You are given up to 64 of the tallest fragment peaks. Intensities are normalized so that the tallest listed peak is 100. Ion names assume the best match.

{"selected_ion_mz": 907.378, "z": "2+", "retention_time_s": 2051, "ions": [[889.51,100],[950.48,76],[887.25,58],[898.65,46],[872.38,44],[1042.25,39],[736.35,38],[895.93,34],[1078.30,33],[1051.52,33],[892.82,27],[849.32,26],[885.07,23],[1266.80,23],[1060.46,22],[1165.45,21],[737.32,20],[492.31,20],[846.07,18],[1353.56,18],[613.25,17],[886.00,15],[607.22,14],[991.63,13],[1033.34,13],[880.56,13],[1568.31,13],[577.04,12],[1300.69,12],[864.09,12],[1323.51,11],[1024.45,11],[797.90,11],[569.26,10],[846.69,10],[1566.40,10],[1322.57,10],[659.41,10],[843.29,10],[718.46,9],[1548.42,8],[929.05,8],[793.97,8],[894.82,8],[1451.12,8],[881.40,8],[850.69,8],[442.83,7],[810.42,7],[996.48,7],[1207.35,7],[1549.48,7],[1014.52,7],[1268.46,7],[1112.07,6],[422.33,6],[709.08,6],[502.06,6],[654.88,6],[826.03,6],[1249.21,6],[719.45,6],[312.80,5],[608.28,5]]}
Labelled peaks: 492.31 y4, 607.22 y5, 608.28 y5 isotope, 736.35 y6, 737.32 y6 isotope, 849.32 y7, 864.09 b8, 898.65 parent-H2O++, 950.48 y8, 1051.52 y9, 1060.46 b10-H2O, 1078.30 b10, 1165.45 y10, 1207.35 b11, 1266.80 y11, 1322.57 b12, 1353.56 y12, 1566.40 b14
Possible sequences:
* [+27.9949]-ESSESTNTTIEDEDTK (confidence 35%)
* ES[+27.9949]SESTNTTIEDEDTK (confidence 25%)
* ESS[+27.9949]ESTNTTIEDEDTK (confidence 25%)
Positional isomers that this scan does not fully resolve.
Precursor neutral mass: 1812.741 Da

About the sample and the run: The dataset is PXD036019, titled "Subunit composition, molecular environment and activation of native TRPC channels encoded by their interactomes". Species listed for the study: Mus musculus and Rattus norvegicus. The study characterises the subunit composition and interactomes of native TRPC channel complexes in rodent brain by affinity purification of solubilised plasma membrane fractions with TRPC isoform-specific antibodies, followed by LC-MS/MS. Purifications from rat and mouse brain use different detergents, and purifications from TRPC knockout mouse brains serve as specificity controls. Sample conditions: material: brain plasma membrane-enriched fraction; extract: solubilised in ComplexioLyte CL-91. The digestion used trypsin. Fragment m/z values are accurate only to about 0.5.